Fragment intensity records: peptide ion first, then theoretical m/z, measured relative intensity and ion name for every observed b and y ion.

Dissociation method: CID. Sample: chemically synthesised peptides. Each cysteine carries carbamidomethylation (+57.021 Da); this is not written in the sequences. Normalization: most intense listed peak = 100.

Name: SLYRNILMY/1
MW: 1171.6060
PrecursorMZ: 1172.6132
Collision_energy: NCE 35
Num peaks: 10
364.187 2 b3
520.288 31 b4
539.290 2 y4
634.331 23 b5
747.415 13 b6
809.434 13 y6
860.499 31 b7
972.497 10 y7
991.539 100 b8
1085.581 3 y8

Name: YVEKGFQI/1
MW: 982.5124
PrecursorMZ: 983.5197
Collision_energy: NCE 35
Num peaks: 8
392.182 12 b3
520.277 14 b4
577.298 7 b5
592.345 48 y5
721.388 33 y6
724.366 100 b6
820.456 2 y7
852.425 96 b7

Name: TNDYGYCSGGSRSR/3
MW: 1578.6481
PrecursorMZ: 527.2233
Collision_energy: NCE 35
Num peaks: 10
216.098 10 b2
331.125 9 b3
353.683 2 y7^2+
433.698 9 y8^2+
494.188 5 b4
515.230 19 y9^2+
543.741 52 y10^2+
625.273 47 y11^2+
682.786 100 y12^2+
739.807 8 y13^2+

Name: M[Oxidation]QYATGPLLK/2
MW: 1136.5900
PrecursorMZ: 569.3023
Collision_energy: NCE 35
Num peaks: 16
260.197 7 y2
276.101 34 b2
373.281 2 y3
439.165 54 b3
470.334 15 y4
495.785 1 y9^2+
510.202 19 b4
527.355 46 y5
611.249 9 b5
628.403 56 y6
668.271 4 b6
699.440 84 y7
862.503 100 y8
878.408 5 b8
990.562 4 y9
991.492 10 b9

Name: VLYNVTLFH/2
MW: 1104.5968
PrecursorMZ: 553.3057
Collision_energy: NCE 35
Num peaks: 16
213.160 25 b2
303.145 8 y2
376.223 7 b3
416.229 17 y3
447.229 23 y7^2+
490.266 8 b4
503.771 6 y8^2+
517.277 58 y4
589.334 19 b5
616.345 15 y5
690.382 5 b6
730.388 27 y6
803.466 3 b7
893.452 100 y7
950.535 2 b8
1006.536 3 y8

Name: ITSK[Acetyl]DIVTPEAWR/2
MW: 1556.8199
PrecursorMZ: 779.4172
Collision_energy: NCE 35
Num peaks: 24
361.198 6 y2
432.235 5 y3
472.277 2 b4
486.269 2 y8^2+
561.278 1 y4
587.304 11 b5
599.322 1 b11^2+
628.835 3 y10^2+
658.331 100 y5
672.351 19 y11^2+
700.388 16 b6
722.875 3 y12^2+
759.378 96 y6
799.456 23 b7
858.447 59 y7
900.504 22 b8
971.531 15 y8
997.556 1 b9
1086.558 22 y9
1126.599 3 b10
1197.636 5 b11
1256.663 2 y10
1343.695 4 y11
1383.715 5 b12

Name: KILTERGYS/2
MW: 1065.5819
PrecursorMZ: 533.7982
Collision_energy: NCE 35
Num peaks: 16
242.186 5 b2
293.184 1 b5^2+
355.270 4 b3
356.667 1 y6^2+
371.235 2 b6^2+
399.745 3 b7^2+
456.318 2 b4
469.751 1 y8^2+
481.277 31 b8^2+
482.236 22 y4
585.361 2 b5
611.278 7 y5
712.326 40 y6
825.410 100 y7
938.494 48 y8
961.547 1 b8

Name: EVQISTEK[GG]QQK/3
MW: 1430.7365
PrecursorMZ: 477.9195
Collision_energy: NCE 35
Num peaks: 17
147.113 2 y1
229.118 1 b2
275.171 3 y2
323.188 9 y4^2+
387.709 9 y5^2+
403.230 6 y3
438.233 26 y6^2+
481.749 89 y7^2+
538.291 100 y8^2+
602.320 39 y9^2+
643.323 3 b10^2+
645.368 7 y4
651.854 2 y10^2+
774.410 8 y5
875.458 2 y6
962.490 6 y7
1075.574 2 y8

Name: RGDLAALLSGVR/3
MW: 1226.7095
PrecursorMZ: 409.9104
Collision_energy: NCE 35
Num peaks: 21
175.119 2 y1
257.143 4 b5^2+
266.166 13 y5^2+
274.187 5 y2
292.661 7 b6^2+
322.708 9 y6^2+
331.209 49 y3
349.203 76 b7^2+
358.227 3 y7^2+
418.241 76 y4
442.241 2 b4
449.261 100 b9^2+
450.287 7 y9^2+
477.772 2 b10^2+
513.278 18 b5
527.306 5 b11^2+
531.325 33 y5
584.315 33 b6
644.409 3 y6
697.399 57 b7
810.483 1 b8

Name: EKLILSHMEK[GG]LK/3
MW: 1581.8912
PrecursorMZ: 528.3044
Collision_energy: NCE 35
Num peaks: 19
258.145 2 b2
371.229 3 b3
381.713 3 y5^2+
411.248 2 b7^2+
450.242 8 y6^2+
476.768 2 b8^2+
484.313 5 b4
493.758 29 y7^2+
502.335 4 y3
541.289 2 b9^2+
550.300 90 y8^2+
597.397 2 b5
606.842 25 y9^2+
631.377 8 y4
662.358 2 b10^2+
663.384 100 y10^2+
718.900 4 b11^2+
762.418 9 y5
821.488 1 b7

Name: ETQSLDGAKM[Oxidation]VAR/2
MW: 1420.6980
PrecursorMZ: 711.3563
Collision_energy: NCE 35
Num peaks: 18
246.156 3 y2
345.224 7 y3
374.710 7 y7^2+
446.188 3 b4
492.260 17 y4
532.282 10 y10^2+
588.782 7 b11^2+
596.311 27 y11^2+
620.355 17 y5
646.835 37 y12^2+
674.299 20 b6
691.392 7 y6
748.413 100 y7
802.358 7 b8
863.440 70 y8
976.524 17 y9
1063.556 27 y10
1247.594 7 b12

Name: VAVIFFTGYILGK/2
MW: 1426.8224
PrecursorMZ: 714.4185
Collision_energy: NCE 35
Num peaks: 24
204.134 4 y2
270.181 19 b3
317.218 17 y3
383.265 20 b4
430.302 15 y4
523.289 3 y9^2+
530.334 29 b5
579.832 4 y10^2+
593.366 17 y5
629.366 23 y11^2+
650.387 55 y6
664.884 5 y12^2+
677.402 27 b6
751.435 39 y7
778.450 20 b7
835.471 10 b8
898.503 82 y8
998.535 16 b9
1045.572 100 y9
1111.619 29 b10
1158.656 42 y10
1224.703 42 b11
1257.724 11 y11
1281.724 5 b12

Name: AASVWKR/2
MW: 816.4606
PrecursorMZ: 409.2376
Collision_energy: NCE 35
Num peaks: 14
143.081 7 b2
175.119 13 y1
230.114 8 b3
294.684 5 y4^2+
303.214 10 y2
329.182 14 b4
338.200 100 y5^2+
373.719 34 y6^2+
489.293 53 y3
515.261 3 b5
588.362 17 y4
643.356 1 b6
675.394 37 y5
746.431 1 y6